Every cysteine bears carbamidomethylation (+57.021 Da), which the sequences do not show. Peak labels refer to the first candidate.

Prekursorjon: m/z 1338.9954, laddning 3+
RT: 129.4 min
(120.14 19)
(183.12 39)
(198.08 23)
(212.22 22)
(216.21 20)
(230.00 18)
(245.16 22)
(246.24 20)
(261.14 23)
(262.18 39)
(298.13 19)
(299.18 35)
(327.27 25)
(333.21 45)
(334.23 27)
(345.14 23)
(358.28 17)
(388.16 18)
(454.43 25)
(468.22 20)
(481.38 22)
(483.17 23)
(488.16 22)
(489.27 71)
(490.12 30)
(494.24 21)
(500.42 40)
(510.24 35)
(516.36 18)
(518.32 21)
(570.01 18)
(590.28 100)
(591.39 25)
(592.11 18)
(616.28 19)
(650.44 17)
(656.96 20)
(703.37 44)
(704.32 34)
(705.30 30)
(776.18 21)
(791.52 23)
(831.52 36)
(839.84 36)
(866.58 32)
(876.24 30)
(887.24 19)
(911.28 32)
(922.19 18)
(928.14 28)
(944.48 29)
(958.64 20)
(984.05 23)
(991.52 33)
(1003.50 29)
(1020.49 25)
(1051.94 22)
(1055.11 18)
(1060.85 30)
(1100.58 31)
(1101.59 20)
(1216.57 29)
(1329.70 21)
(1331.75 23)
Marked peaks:
ion	m/z
y2+	262.18
y3+	333.21
y5+	489.27
y6+	590.28
y7+	703.37
y8+	831.52
y9+	944.48
y11+	1100.58
y13+	1329.70
y20++	1060.85
b4+	327.27
b13+	1216.57
b6-H2O+	494.24
a4+	299.18
y5++ or y2-NH3+	245.16
imm(F)	120.14
y5+ isotope	490.12
y6+ isotope	591.39
Call: GGVLANGLNSFVSAVFNTFPNSCFGQNN[+0.9840]GVIQLTGVASR
ID confidence: 70%
Could also be: GGVLANGLNSFVSAVFNTFPNSCFGQN[+0.9840]NGVIQLTGVASR (prob. 10%)
Neutral mass: 4013.964 Da

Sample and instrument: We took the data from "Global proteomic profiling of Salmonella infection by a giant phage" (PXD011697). Organism(s): Salmonella phage SPN3US. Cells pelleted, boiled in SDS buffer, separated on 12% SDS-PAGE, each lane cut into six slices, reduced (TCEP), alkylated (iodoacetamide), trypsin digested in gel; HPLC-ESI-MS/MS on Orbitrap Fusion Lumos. Conditions of this sample: material: cells; medium: M9CA medium with glucose. Proteolysis was carried out with trypsin. Analysis was carried out on Orbitrap Fusion Lumos. Fragment tolerance: 0.5 m/z.